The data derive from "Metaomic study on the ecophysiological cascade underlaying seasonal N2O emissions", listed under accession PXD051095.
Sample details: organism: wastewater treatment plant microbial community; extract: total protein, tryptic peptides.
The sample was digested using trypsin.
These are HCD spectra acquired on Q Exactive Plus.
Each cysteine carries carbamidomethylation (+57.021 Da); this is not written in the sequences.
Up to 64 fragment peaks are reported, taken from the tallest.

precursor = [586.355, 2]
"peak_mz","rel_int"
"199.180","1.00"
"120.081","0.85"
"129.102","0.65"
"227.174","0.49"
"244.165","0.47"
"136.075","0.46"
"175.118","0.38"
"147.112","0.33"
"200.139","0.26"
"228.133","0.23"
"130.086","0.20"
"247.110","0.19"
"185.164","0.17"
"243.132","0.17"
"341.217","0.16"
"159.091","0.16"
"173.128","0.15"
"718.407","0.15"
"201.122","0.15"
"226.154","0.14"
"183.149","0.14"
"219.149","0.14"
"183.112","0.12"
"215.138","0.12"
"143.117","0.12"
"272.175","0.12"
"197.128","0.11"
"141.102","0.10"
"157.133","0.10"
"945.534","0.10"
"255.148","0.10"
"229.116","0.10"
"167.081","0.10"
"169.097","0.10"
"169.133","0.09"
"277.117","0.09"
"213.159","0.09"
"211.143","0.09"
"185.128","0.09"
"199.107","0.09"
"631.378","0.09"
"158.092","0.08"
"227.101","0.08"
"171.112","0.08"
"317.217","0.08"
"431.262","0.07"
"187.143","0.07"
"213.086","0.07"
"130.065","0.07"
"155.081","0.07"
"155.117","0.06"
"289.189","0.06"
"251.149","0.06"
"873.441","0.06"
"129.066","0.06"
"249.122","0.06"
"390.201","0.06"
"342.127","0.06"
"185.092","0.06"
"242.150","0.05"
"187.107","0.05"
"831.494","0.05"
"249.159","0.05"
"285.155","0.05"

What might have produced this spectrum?
IINISSLNGLK (99%)

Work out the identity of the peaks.
129.10 y1-H2O, 130.09 y1-NH3, 147.11 y1, 199.18 a2, 227.17 b2, 285.16 int LNG, 317.22 y3, 341.22 b3, 431.26 y4, 631.38 y6, 718.41 y7, 831.49 y8, 945.53 y9